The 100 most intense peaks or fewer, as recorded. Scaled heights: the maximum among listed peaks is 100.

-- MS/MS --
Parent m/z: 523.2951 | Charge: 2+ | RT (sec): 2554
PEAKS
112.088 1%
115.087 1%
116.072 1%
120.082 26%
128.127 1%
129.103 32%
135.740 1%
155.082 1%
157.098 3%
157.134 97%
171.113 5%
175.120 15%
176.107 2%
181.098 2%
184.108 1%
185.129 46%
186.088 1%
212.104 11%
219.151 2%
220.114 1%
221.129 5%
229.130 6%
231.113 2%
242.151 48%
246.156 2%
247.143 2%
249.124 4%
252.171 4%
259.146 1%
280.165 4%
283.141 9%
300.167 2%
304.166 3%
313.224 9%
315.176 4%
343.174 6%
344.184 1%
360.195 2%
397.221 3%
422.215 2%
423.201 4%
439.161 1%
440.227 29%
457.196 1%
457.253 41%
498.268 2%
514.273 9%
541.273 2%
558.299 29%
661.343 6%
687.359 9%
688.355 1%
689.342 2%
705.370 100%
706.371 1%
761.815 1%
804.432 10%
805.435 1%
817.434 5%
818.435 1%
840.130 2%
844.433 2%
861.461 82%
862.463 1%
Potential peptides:
1. ALGVFTPNAR [99%]
Elemental formula: C47H76N14O13; Precursor error: +3.8 ppm; Explained intensity: 90%; Cleavages seen: 8 of 9; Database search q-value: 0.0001; Observed mass: 1044.576 Da
Interpreted peaks: [(705.370, "y6"), (157.134, "a2"), (861.461, "y8"), (242.151, "b3"), (185.129, "b2"), (457.253, "y4"), (129.103, "internal-GV-CO"), (558.299, "y5"), (440.227, "y4-NH3"), (120.082, "F immonium"), (175.120, "y1"), (212.104, "internal-PN"), (804.432, "y7"), (283.141, "internal-PNA"), (687.359, "y6-H2O"), (229.130, "y2-NH3"), (343.174, "y3-NH3"), (221.129, "internal-FT-CO"), (171.113, "internal-LG"), (249.124, "internal-FT"), (157.098, "internal-GV"), (304.166, "internal-GVF"), (541.273, "y5-NH3"), (246.156, "y2"), (844.433, "y8-NH3"), (247.143, "internal-VF"), (219.151, "internal-VF-CO"), (360.195, "y3"), (231.113, "internal-FT-H2O"), (112.088, "R-NH3 immonium"), (186.088, "internal-NA"), (862.463, "y8 iso1"), (184.108, "internal-PN-CO"), (706.371, "y6 iso1"), (344.184, "y6-H2O++"), (805.435, "y7 iso1")]

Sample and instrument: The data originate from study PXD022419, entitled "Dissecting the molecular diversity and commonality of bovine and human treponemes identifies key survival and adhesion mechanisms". Sample details: organism: Treponema sp. T19; material: cell pellet. The digest was prepared with trypsin. The spectra were recorded on Q Exactive.